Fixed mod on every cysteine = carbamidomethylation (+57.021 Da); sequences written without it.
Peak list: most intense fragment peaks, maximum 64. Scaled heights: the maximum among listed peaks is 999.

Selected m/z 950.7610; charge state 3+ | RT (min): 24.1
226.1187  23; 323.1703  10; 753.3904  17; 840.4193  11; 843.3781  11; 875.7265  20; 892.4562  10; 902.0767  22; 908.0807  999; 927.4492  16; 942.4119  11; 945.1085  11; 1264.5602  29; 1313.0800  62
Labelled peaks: 753.39 is y(7), 840.42 is y(8) +S, 927.45 is y(9) +S, 1264.56 is y(27)++, 1313.08 is y(28)++ +P, 875.73 is y(28)+++, 226.12 is b(3) +GAP, 323.17 is b(4) +P, 942.41 is y(19)-H2O++
Sequence: GAPPPAASASAAASGGEDEEEASSPDSGHLK
Certainty: 60%

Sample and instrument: Experimental condition: run type: standard. Precursors were fragmented using HCD. Origin: chemical peptide synthesis.